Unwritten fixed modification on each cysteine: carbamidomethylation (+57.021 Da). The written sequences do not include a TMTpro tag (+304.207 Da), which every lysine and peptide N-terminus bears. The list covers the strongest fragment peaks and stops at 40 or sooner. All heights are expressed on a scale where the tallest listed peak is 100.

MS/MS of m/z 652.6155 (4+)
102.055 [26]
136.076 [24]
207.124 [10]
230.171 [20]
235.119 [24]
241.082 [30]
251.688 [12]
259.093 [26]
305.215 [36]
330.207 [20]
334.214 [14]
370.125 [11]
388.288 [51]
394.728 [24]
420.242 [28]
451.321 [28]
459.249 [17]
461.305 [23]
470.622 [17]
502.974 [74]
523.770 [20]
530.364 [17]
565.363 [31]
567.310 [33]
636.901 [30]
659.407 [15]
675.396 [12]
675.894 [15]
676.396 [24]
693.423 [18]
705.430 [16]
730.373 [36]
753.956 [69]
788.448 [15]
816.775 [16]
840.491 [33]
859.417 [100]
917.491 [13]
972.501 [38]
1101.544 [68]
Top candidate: DFYELEPHKFQNK
ID confidence: secure
Calculated monoisotopic mass: 2606.4315 Da; Precursor mass error: +0.5 ppm; Matched intensity: 67%; Bonds covered: 12 of 12
Explained peaks:
102.055 [26] "immonium E"
136.076 [24] "immonium Y"
207.124 [10] "int. PH-CO"
230.171 [20] "?"
235.119 [24] "int. PH"
241.082 [30] "?"
251.688 [12] "?"
259.093 [26] "?"
305.215 [36] "cleaved tag"
330.207 [20] "?"
334.214 [14] "?"
370.125 [11] "?"
388.288 [51] "?"
394.728 [24] "?"
420.242 [28] "b1"
451.321 [28] "y1"
459.249 [17] "?"
461.305 [23] "?"
470.622 [17] "y6³⁺"
502.974 [74] "y7³⁺"
523.770 [20] "?"
530.364 [17] "?"
565.363 [31] "y2"
567.310 [33] "b2"
636.901 [30] "y5²⁺"
659.407 [15] "?"
675.396 [12] "?"
675.894 [15] "?"
676.396 [24] "y3-NH3"
693.423 [18] "y3"
705.430 [16] "y6²⁺"
730.373 [36] "b3"
753.956 [69] "y7²⁺"
788.448 [15] "?"
816.775 [16] "?"
840.491 [33] "y4"
859.417 [100] "b4"
917.491 [13] "?"
972.501 [38] "b5"
1101.544 [68] "b6"

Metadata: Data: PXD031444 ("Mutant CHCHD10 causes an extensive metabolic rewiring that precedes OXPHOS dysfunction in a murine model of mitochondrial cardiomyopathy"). The sample was taken from Mus musculus. Enzyme used for proteolysis: trypsin. Instrument and fragmentation method: Orbitrap Fusion Lumos, HCD.